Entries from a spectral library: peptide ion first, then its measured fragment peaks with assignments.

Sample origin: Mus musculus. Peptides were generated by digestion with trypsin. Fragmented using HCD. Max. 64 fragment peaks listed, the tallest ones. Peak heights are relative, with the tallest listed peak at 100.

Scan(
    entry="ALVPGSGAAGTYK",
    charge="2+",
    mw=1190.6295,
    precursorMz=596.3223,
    ms2=[(932.528,16),(908.448,66,"y10"),(881.438,21),(863.422,12),(831.471,34),(811.394,25,"y9"),(768.350,22),(754.374,14,"y8"),(750.340,14),(730.427,39),(673.407,10),(655.265,16),(637.258,8),(586.802,47),(577.799,17),(568.789,9),(536.348,12),(522.303,13),(504.257,8,"y11(2+)"),(466.764,12),(454.727,92,"y10(2+)"),(445.723,18,"y10-18(2+)"),(443.177,10),(425.162,10),(423.260,16),(416.240,15),(409.221,11),(342.129,25),(324.119,22),(314.135,12),(310.176,70,"y2"),(308.171,13),(302.819,10),(296.125,15),(284.198,10,"b3"),(244.165,13),(241.081,23),(231.097,8),(229.118,10),(221.128,19),(213.087,23),(201.123,20),(195.074,17),(185.128,100,"b2"),(185.092,14),(175.119,30),(173.128,12),(167.081,8),(158.044,11),(157.133,43,"a2"),(155.081,16,"int PG"),(147.113,95,"y1"),(143.117,8),(136.076,46,"Imm-Y"),(130.086,47,"y1-17"),(129.102,83,"y1-18"),(127.086,8,"int PG-28"),(120.081,32),(110.072,44),(102.055,24),(101.071,14),(86.097,71,"Imm-L/I"),(84.081,39,"Imm-K-17"),(84.045,15)]
)
Confidence: secure, 99%

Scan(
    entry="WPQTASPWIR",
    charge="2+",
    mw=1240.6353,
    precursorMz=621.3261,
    ms2=[(1055.563,30,"y9"),(968.481,30),(958.510,30,"y8"),(830.453,58,"y7"),(811.420,38),(810.920,28),(774.401,26),(762.392,17),(729.406,28,"y6"),(706.353,53),(705.853,51),(697.341,16),(689.336,17),(670.836,23),(670.345,32),(659.373,42),(658.364,20,"y5"),(613.313,22,"prec-17(2+)+i"),(612.816,17,"prec-17(2+)"),(571.336,28,"y4"),(546.288,32),(542.275,12),(541.284,27),(540.948,12),(528.285,45,"y9(2+)"),(523.290,38),(519.776,12,"y9-17(2+)"),(519.282,13,"y9-18(2+)"),(505.279,13),(484.744,14),(456.232,14),(422.241,21),(409.231,53),(394.246,13),(370.151,16),(325.186,13),(297.191,13),(282.181,14),(272.172,100),(226.119,33),(211.144,26),(202.107,28),(201.122,12),(199.108,25),(183.149,80),(181.096,17),(178.050,34),(175.119,39,"y1"),(171.113,46),(170.060,53),(169.097,12),(159.091,91,"Imm-W"),(159.077,18),(150.055,20),(136.076,69),(132.081,18),(131.082,12),(130.065,56),(129.102,16),(123.117,16),(120.081,97),(110.072,35),(101.071,22,"Imm-Q"),(86.097,64,"Imm-L/I")]
)
Confidence: secure, 99%

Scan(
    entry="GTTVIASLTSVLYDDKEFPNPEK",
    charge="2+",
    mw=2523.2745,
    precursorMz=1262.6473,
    ms2=[(2167.087,19),(2166.123,17),(2153.086,14),(2053.011,53,"y18"),(1981.976,50,"y17"),(1941.966,15),(1940.999,14,"b18"),(1894.955,33,"y16"),(1794.913,11),(1783.830,28),(1781.867,100,"y15"),(1723.844,24),(1722.815,13),(1680.810,66,"y14"),(1593.783,35,"y13"),(1494.713,87,"y12"),(1381.629,62,"y11"),(1253.643,16,"prec-18(2+)"),(1244.643,14),(1218.568,38,"y10"),(1210.108,41),(1201.592,31),(1201.108,25),(1200.621,13),(1192.633,30),(1174.605,12,"y21-18(2+)"),(1103.537,31,"y9"),(1084.049,15),(1027.011,11,"y18(2+)"),(1012.564,16,"b11-18"),(991.489,14,"y17(2+)"),(988.507,30,"y8"),(895.473,12),(893.509,13),(860.417,13,"y7"),(844.478,11,"b9"),(826.471,16,"b9-18"),(731.371,32,"y6"),(725.418,24,"b8-18"),(695.371,19),(654.384,17),(630.342,14,"b7"),(612.333,29,"b7-18"),(602.334,14),(594.327,14),(584.303,67,"y5"),(543.315,11,"b6"),(541.294,18),(525.304,18,"b6-18"),(523.290,18),(509.312,11),(472.277,23,"b5"),(454.268,17,"b5-18"),(444.282,12,"a5"),(430.229,13),(412.219,11),(389.249,12),(373.208,50,"y3"),(359.193,48,"b4"),(341.181,46,"b4-18"),(331.198,12,"a4"),(242.113,29,"b3-18"),(224.104,12),(175.119,12)]
)
Confidence: secure, 99%

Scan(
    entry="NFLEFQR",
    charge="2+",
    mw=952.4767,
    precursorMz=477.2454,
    ms2=[(722.342,11),(692.371,26,"y5"),(607.355,19),(594.288,22),(579.283,21,"y4"),(526.322,7),(497.233,19),(494.271,26),(485.285,21),(459.273,9),(450.245,17,"y3"),(426.273,9),(425.774,6),(384.735,13),(367.258,7),(350.167,11),(335.228,6),(325.723,9),(324.218,7),(324.171,7),(297.647,42),(284.849,6),(284.683,43),(284.516,7),(284.185,26),(263.135,6),(262.117,11,"b2"),(260.196,6),(245.150,12),(245.127,8),(237.134,14),(234.123,52,"a2"),(233.165,6),(227.138,7),(217.133,12),(217.097,10),(216.123,8),(202.107,100),(193.138,7),(184.133,19),(175.119,31,"y1"),(166.159,8),(162.077,5),(157.133,7),(157.096,6),(147.113,14),(145.049,9),(143.094,36),(136.076,11),(130.086,17),(130.065,7),(129.102,15),(128.107,6),(123.117,77),(120.081,48,"Imm-F"),(110.071,15),(102.092,12),(101.071,8,"Imm-Q"),(88.040,11),(86.097,67,"Imm-L/I"),(84.081,22),(81.070,16),(72.081,46),(70.066,30)]
)
Confidence: probable, 95%

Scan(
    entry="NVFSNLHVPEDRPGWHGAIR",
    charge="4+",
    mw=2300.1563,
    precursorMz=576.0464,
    ms2=[(1004.499,9),(968.570,16),(922.548,5),(908.563,5),(893.471,8,"y8"),(870.454,5,"y15(2+)"),(868.555,18),(823.899,5),(819.421,8),(813.916,29,"y14(2+)"),(800.427,6),(750.368,5),(745.386,34,"y13(2+)"),(733.344,6),(711.329,7),(706.338,25),(698.810,5),(695.852,100,"y12(2+)"),(691.014,5),(687.341,6,"y12-17(2+)"),(682.322,10),(670.372,5),(649.319,12),(647.666,12,"y17(3+)"),(599.290,10),(595.286,6,"int PEDRP"),(585.375,5),(582.805,10,"y10(2+)"),(571.294,9),(567.779,6),(567.258,9),(566.800,5),(558.289,14),(552.269,9),(542.945,6,"y14(3+)"),(526.327,9),(525.290,9,"y9(2+)"),(485.288,6),(476.317,33),(464.237,5,"y12(3+)"),(448.202,14),(425.774,19),(384.735,5),(375.767,17),(355.070,8),(349.150,6,"int FSN"),(334.728,9),(333.176,8),(325.161,11),(294.181,13),(284.186,8),(244.166,8),(240.097,9),(237.135,6),(214.119,10,"b2"),(212.103,10),(209.140,5),(202.107,23),(201.123,7),(186.124,53,"a2"),(184.108,10),(175.119,12,"y1"),(169.097,11),(159.092,5,"Imm-W")]
)
Confidence: secure, 99%